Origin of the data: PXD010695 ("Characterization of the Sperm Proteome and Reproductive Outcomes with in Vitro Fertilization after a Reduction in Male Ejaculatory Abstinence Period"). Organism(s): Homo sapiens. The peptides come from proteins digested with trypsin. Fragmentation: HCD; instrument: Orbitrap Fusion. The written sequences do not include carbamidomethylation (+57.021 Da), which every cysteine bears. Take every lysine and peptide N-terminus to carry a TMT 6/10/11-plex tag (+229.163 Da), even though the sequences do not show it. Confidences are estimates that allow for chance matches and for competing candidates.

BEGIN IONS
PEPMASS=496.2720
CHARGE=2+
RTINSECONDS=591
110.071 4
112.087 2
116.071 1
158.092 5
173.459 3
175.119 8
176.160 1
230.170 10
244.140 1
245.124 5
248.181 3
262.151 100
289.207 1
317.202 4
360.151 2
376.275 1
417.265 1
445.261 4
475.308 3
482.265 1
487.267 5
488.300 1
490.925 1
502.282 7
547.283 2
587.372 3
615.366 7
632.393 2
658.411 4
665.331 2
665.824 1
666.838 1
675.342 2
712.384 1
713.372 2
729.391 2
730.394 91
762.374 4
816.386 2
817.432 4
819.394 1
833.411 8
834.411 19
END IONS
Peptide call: SQGLDSR (0.99)
Elemental formula: C37[13C]4H71N12[15N]O15
Precursor error: -0.3 ppm
Bond coverage: 6 of 6
Residues the ladder does not order: none
Peak labels:
112.087 immonium R-NH3
158.092 y1-NH3
175.119 y1
230.170 whole tag
244.140 y2-H2O
245.124 y2-NH3
262.151 y2
289.207 a1
317.202 b1
360.151 y3-NH3
417.265 a2
445.261 b2
487.267 p-H2O++
502.282 b3
547.283 y5
587.372 a4
615.366 b4
675.342 y6
712.384 b5-H2O
713.372 b5-NH3
730.394 b5
817.432 b6